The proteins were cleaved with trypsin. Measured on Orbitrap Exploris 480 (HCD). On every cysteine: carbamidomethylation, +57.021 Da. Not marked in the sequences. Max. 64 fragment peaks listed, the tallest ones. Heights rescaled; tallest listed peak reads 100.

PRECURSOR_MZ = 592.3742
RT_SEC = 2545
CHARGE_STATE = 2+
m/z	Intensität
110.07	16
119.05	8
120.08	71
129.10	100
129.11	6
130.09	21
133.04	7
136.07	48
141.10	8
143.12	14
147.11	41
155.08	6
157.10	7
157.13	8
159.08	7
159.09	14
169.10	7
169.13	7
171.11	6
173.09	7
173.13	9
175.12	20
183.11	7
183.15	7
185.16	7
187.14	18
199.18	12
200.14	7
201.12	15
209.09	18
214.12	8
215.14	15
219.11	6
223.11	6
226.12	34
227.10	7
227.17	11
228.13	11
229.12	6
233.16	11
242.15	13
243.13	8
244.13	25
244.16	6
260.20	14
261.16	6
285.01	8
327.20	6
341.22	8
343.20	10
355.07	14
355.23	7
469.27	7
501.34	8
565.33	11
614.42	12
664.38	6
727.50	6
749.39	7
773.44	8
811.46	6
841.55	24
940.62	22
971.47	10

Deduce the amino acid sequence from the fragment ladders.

The precursor, m/z 592.3742 with charge state 2+, has neutral mass 1182.734 Da.

Take water plus a proton (19.018) as the start and read the y series from the C-terminus:
y1 147.11: +128.09 = K
y2 260.20: +113.09 = L/I
y4 501.34: +241.14 = possibly L/I + Q (order not shown)
y5 614.42: +113.08 = L/I
y7 841.55: +227.13 = possibly A + R, or L/I + N, or Q + V (order not shown)
Gap between the last y ion and the whole peptide (MH+): 342.19 = possibly R + W (order not shown)

From a start of one proton (1.007), the b ions read from the N-terminal end:
b2 242.15: +241.14 = possibly L/I + Q (order not shown)
b3 343.20: +101.05 = T
b(n) 811.46: +468.26 = a gap that this step does not resolve
Subtracting water and the last b ion from MH+: 354.27 = a gap that this step does not resolve

From b 811.46, y 501.34 and the neutral mass: 128.05 = Q
From b 811.46, y 260.20 and the neutral mass: 113.09 = L/I

Result: [241.14]T[227.13]LQLLK, incomplete where a mass is shown. L stands for leucine or isoleucine, which have the same mass.

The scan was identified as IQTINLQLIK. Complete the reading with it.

241.14 = IQ (calculated 241.143)
227.13 = IN (calculated 227.127)
Total: 1182.734 Da calculated, 1182.734 Da from the precursor.

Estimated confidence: firm
What each peak is:
147.11 y1
260.20 y2
501.34 y4
614.42 y5
841.55 y7
242.15 b2
343.20 b3
811.46 b7
129.10 y1-H2O
130.09 y1-NH3